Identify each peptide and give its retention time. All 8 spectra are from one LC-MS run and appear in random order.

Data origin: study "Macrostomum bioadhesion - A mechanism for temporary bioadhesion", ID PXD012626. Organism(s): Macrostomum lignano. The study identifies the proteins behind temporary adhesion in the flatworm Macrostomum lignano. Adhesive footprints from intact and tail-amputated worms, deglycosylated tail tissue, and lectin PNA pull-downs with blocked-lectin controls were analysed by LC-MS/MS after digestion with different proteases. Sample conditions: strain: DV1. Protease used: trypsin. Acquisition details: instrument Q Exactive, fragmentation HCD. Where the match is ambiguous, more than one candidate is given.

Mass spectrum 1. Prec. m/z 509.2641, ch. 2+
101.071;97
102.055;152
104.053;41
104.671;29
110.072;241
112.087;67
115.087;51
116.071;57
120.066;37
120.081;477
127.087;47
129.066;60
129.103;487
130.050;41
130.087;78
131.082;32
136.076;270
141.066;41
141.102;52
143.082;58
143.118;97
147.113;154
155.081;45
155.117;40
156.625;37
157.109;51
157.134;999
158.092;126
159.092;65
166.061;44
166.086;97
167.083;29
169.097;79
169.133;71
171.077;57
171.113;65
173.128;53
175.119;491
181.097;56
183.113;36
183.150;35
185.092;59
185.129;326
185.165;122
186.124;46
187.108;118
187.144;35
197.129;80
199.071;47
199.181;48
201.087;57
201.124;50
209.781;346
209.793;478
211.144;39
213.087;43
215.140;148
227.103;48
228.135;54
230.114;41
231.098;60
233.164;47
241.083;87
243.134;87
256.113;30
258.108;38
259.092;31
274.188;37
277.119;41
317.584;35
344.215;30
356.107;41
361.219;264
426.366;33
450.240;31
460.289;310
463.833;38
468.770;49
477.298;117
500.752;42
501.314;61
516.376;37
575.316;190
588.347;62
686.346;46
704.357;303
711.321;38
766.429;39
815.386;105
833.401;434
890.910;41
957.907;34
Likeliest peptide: ALEEDVSVR, 99%
What each peak is:
175.12 → y1
274.19 → y2
361.22 → y3
460.29 → y4
575.32 → y5
704.36 → y6
833.40 → y7
185.13 → b2
157.11 → y1-18
158.09 → y1-17
686.35 → y6-18
815.39 → y7-18
157.13 → a2
500.75 → parent-17^2+
102.06 → imm E
112.09 → imm R-17
Elution time: 25.6 minutes

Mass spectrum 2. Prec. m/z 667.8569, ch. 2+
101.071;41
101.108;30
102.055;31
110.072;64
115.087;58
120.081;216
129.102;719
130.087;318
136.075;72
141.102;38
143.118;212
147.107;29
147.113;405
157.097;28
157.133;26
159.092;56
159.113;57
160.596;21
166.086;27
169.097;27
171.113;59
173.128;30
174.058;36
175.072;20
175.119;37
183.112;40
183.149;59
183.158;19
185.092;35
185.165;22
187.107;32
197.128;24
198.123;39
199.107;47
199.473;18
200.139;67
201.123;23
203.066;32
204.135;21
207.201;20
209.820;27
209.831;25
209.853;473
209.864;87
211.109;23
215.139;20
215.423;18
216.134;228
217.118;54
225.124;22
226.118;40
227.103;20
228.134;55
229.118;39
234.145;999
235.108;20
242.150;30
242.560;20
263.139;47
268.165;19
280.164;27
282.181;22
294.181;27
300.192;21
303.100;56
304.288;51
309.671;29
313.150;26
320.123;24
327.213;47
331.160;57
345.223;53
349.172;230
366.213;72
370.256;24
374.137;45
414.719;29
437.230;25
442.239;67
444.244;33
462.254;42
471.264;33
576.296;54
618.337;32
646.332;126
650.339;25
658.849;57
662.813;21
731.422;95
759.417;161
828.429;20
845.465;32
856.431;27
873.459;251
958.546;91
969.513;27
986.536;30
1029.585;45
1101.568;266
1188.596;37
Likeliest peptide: GIRDGFLNLDSK, 99%
What each peak is:
147.11 → y1
234.15 → y2
349.17 → y3
462.25 → y4
576.30 → y5
171.11 → b2
327.21 → b3
442.24 → b4
646.33 → b6
759.42 → b7
873.46 → b8
437.23 → b8^2+
986.54 → b9
1101.57 → b10
1188.60 → b11
129.10 → y1-18
130.09 → y1-17
216.13 → y2-18
217.12 → y2-17
331.16 → y3-18
444.24 → y4-18
856.43 → b8-17
969.51 → b9-17
143.12 → a2
618.34 → a6
731.42 → a7
845.47 → a8
958.55 → a9
658.85 → parent-18^2+
175.07 → internal-DS-28
200.14 → internal-LN-28
201.12 → internal-LD-28
203.07 → internal-DS
228.13 → internal-LN
229.12 → internal-LD
320.12 → internal-DGF
101.11 → imm K
120.08 → imm F
Elution time: 36.9 minutes

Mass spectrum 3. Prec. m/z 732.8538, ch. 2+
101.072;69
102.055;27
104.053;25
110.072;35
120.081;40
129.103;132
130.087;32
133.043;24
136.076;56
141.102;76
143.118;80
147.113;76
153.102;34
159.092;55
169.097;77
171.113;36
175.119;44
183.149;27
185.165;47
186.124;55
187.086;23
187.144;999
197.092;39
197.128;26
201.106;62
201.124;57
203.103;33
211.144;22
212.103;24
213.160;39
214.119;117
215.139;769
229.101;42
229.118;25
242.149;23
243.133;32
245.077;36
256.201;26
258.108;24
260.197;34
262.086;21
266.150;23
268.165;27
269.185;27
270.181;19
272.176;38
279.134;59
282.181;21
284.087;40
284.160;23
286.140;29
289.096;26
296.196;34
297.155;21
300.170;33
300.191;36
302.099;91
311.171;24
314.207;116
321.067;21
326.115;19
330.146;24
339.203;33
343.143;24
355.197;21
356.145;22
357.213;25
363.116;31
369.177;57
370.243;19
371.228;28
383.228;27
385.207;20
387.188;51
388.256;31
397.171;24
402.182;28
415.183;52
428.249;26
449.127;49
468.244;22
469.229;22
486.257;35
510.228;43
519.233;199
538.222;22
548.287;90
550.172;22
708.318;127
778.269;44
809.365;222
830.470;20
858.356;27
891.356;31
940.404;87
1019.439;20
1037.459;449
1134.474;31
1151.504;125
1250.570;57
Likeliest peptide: TLVNPMTC[+57.0215]C[+57.0215]QLK, 99%
What each peak is:
147.11 → y1
260.20 → y2
388.26 → y3
548.29 → y4
708.32 → y5
809.37 → y6
940.40 → y7
1037.46 → y8
519.23 → y8^2+
1151.50 → y9
1250.57 → y10
215.14 → b2
314.21 → b3
428.25 → b4
129.10 → y1-18
130.09 → y1-17
370.24 → y3-18
371.23 → y3-17
1019.44 → y8-18
510.23 → y8-18^2+
1134.47 → y9-17
197.13 → b2-18
296.20 → b3-18
187.14 → a2
185.17 → internal-LV-28
186.12 → internal-VN-28
201.11 → internal-PM-28
212.10 → internal-NP
213.16 → internal-LV
214.12 → internal-VN
229.10 → internal-PM
242.15 → internal-QL
262.09 → internal-TC[+57.0215]
289.10 → internal-C[+57.0215]Q
311.17 → internal-VNP
321.07 → internal-C[+57.0215]C[+57.0215]
330.15 → internal-PMT
343.14 → internal-NPM
402.18 → internal-C[+57.0215]QL
449.13 → internal-C[+57.0215]C[+57.0215]Q
550.17 → internal-TC[+57.0215]C[+57.0215]Q
778.27 → internal-PMTC[+57.0215]C[+57.0215]Q
101.07 → imm Q
104.05 → imm M
133.04 → imm C(cam)
Elution time: 34.7 minutes

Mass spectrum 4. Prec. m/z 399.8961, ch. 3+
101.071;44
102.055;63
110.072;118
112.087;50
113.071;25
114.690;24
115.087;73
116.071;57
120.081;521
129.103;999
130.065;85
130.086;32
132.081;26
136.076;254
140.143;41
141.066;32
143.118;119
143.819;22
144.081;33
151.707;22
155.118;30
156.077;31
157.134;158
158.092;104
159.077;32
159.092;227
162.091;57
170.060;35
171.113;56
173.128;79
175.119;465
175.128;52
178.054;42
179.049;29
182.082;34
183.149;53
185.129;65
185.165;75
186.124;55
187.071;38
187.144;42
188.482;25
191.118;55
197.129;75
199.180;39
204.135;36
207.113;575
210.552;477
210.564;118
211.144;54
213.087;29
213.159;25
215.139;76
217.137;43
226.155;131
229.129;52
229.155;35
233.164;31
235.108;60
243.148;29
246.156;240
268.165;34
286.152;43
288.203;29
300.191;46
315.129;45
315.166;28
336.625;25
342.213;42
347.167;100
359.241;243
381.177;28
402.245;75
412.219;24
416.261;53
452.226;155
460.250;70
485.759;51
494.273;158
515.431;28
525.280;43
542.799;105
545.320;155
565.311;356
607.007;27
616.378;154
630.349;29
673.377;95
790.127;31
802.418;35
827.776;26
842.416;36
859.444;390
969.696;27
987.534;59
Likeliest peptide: IPKGEQWLAR, 99%
What each peak is:
175.12 → y1
246.16 → y2
359.24 → y3
545.32 → y4
673.38 → y5
802.42 → y6
859.44 → y7
987.53 → y8
494.27 → y8^2+
542.80 → y9^2+
211.14 → b2
158.09 → y1-17
229.13 → y2-17
342.21 → y3-17
842.42 → y7-17
485.76 → y8-17^2+
183.15 → a2
315.13 → internal-GEQ
315.17 → internal-KGE
412.22 → internal-PKGE
101.07 → imm Q
102.06 → imm E
112.09 → imm R-17
159.09 → imm W
Elution time: 28.8 minutes

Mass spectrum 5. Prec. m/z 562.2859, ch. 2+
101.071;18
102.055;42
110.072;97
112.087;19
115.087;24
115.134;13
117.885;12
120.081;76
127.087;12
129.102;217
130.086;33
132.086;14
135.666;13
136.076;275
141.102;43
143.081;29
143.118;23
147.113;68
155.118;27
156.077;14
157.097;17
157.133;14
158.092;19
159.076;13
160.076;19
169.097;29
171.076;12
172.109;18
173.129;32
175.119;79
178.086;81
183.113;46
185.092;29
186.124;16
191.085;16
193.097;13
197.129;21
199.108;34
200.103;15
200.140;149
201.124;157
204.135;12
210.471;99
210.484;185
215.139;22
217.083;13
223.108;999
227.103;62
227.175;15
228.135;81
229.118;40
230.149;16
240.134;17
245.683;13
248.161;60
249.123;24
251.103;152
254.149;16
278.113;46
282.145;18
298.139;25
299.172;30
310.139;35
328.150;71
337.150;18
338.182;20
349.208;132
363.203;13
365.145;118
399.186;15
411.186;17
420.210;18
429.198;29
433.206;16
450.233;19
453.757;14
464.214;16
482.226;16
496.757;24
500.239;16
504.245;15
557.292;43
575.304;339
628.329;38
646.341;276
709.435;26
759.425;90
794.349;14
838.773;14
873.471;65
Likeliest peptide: SYNIAPETTK, 99%
What each peak is:
147.11 → y1
248.16 → y2
349.21 → y3
575.30 → y5
646.34 → y6
759.43 → y7
873.47 → y8
251.10 → b2
365.15 → b3
129.10 → y1-18
130.09 → y1-17
230.15 → y2-18
557.29 → y5-18
628.33 → y6-18
223.11 → a2
337.15 → a3
141.10 → internal-AP-28
169.10 → internal-AP
199.11 → internal-PE-28
200.14 → internal-NI-28
227.10 → internal-PE
228.14 → internal-NI
278.11 → internal-YN
298.14 → internal-APE
299.17 → internal-NIA
310.14 → internal-PET-18
328.15 → internal-PET
399.19 → internal-APET
429.20 → internal-PETT
102.06 → imm E
136.08 → imm Y
Elution time: 24.3 minutes

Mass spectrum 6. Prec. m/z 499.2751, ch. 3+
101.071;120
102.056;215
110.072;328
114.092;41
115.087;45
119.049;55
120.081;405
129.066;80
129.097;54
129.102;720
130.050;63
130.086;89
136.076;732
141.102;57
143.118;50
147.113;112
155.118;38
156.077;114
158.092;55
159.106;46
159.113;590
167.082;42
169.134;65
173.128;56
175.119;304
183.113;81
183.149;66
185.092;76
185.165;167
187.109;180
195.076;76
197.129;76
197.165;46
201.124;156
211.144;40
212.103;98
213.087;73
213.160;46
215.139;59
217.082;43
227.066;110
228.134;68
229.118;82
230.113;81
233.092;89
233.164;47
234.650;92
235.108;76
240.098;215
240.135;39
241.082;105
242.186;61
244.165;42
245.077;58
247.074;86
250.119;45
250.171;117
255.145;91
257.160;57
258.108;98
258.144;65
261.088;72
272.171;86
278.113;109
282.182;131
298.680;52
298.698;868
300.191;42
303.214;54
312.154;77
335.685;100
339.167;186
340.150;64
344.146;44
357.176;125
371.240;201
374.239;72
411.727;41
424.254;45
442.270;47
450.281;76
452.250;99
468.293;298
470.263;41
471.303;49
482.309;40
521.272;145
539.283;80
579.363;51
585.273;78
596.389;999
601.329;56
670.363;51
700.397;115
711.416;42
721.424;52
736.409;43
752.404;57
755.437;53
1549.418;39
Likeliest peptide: QEVISVEDPPVRK, 99%
What each peak is:
147.11 → y1
303.21 → y2
250.17 → y4^2+
596.39 → y5
298.70 → y5^2+
711.42 → y6
258.11 → b2
357.18 → b3
470.26 → b4
129.10 → y1-18
130.09 → y1-17
482.31 → y4-17
579.36 → y5-17
411.73 → y7-18^2+
240.10 → b2-18
241.08 → b2-17
339.17 → b3-18
340.15 → b3-17
452.25 → b4-18
539.28 → b5-18
101.07 → a1
230.11 → a2
282.18 → internal-VIS-18
300.19 → internal-VIS
344.15 → internal-VED
450.28 → internal-PPVR
102.06 → imm E
Elution time: 27.0 minutes

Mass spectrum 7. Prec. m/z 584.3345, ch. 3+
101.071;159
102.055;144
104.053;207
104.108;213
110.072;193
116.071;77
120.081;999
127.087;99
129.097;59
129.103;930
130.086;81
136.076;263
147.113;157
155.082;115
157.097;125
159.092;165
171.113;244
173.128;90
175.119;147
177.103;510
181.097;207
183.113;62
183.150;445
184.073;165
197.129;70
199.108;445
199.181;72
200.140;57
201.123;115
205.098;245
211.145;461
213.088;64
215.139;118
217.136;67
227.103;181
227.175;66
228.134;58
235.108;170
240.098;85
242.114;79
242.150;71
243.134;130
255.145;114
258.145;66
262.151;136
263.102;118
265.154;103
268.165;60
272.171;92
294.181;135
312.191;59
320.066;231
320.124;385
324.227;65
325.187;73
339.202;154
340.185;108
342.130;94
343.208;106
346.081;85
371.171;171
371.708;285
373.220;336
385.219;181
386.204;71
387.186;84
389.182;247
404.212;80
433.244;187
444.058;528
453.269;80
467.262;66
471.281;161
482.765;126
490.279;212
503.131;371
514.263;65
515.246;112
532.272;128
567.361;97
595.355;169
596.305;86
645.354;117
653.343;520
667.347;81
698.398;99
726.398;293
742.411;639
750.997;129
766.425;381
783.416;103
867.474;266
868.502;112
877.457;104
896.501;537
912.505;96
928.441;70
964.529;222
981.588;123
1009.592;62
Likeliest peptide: LRDPLMLGLPLQQEK, 99%
What each peak is:
147.11 → y1
404.21 → y3
532.27 → y4
645.35 → y5
742.41 → y6
371.71 → y6^2+
912.51 → y8
385.22 → b3
595.36 → b5
726.40 → b6
896.50 → b8
1009.59 → b9
129.10 → y1-18
130.09 → y1-17
258.15 → y2-18
386.20 → y3-18
387.19 → y3-17
514.26 → y4-18
515.25 → y4-17
127.09 → b2-17^2+
567.36 → a5
698.40 → a6
868.50 → a8
981.59 → a9
101.07 → imm Q
102.06 → imm E
104.05 → imm M
Elution time: 46.8 minutes

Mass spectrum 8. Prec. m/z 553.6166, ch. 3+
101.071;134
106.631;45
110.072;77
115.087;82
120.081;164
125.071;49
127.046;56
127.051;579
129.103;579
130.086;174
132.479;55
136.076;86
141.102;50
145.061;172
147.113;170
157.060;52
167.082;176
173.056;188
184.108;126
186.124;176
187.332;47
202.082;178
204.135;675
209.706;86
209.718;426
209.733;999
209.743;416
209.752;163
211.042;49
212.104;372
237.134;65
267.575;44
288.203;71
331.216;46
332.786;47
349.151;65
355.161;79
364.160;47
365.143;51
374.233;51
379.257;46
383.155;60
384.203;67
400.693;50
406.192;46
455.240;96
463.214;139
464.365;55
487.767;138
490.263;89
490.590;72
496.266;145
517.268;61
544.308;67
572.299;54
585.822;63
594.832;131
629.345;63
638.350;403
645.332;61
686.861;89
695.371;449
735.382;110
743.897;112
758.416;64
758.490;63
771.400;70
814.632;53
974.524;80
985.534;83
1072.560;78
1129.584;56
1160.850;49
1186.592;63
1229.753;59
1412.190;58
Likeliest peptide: GDPNSTIIRELGSDGK, 99%
What each peak is:
147.11 → y1
204.14 → y2
406.19 → y4
463.21 → y5
974.52 → y9
487.77 → y9^2+
544.31 → y10^2+
594.83 → y11^2+
638.35 → y12^2+
695.37 → y13^2+
743.90 → y14^2+
496.27 → y14^3+
173.06 → b2
129.10 → y1-18
130.09 → y1-17
186.12 → y2-18
585.82 → y11-18^2+
629.35 → y12-18^2+
686.86 → y13-17^2+
735.38 → y14-17^2+
145.06 → a2
Elution time: 33.8 minutes